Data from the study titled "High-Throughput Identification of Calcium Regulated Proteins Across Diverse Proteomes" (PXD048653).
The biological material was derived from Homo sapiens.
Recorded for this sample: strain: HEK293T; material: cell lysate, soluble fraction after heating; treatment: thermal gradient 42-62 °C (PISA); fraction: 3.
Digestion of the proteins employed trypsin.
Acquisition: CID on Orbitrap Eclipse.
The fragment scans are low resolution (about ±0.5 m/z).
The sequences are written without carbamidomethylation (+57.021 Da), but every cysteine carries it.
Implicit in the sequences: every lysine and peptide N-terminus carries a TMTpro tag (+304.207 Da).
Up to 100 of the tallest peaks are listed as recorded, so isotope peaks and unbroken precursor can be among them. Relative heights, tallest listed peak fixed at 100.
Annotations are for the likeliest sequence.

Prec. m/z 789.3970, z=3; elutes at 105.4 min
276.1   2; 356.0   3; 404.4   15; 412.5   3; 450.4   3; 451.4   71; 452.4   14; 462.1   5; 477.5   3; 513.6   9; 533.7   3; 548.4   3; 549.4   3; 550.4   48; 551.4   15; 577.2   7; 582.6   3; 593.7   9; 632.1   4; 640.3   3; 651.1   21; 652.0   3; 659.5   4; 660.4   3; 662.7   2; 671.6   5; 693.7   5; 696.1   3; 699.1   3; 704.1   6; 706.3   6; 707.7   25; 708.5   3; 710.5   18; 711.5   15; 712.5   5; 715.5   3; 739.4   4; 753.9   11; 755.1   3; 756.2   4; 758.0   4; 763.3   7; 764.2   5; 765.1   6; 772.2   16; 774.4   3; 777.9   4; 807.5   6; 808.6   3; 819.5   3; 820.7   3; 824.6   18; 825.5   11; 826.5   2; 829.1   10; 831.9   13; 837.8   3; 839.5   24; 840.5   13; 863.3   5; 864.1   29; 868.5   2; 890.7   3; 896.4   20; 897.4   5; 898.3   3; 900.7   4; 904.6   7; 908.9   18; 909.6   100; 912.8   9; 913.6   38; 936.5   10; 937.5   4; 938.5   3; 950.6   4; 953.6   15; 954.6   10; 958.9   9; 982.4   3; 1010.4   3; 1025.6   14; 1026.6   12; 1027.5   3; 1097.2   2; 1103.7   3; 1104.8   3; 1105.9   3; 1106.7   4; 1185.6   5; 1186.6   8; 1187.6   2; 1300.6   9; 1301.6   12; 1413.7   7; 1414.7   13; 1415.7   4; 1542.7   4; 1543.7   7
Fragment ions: 451.4 is y1 +K; 550.4 is y2 +V; 710.5 is y3 +C; 824.6 is y4 +N; 953.6 is y5 +E; 671.6 is y8(2+) +CDI; 404.4 is b1 +V; 548.4 is b3 +SG; 839.5 is b5 +YQ; 1025.6 is b6 +W; 513.6 is b6(2+); 1185.6 is b7 +C; 593.7 is b7(2+); 1300.6 is b8 +D; 651.1 is b8(2+); 1413.7 is b9 +I; 707.7 is b9(2+); 1542.7 is b10 +E; 772.2 is b10(2+); 829.1 is b11(2+) +N; 908.9 is b12(2+) +C; 807.5 is y4-NH3; 936.5 is y5-NH3; 452.4 is y1+i; 551.4 is y2+i; 808.6 is y4-NH3+i; 825.5 is y4+i; 840.5 is b5+i; 937.5 is y5-NH3+i; 954.6 is y5+i; 1026.6 is b6+i
Leading candidate: VSGYQWCDIENCVK - almost certain
Mass error: -0.0 ppm
Matched intensity: 49%
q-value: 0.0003
Source protein: G1/S-specific cyclin-E1 (CCNE1, P24864)
Protein positions: 316-329
Protein's organism: Homo sapiens
Observed mass: 2365.169 Da
Residues whose order the peaks leave open: S2-G3, Y4-Q5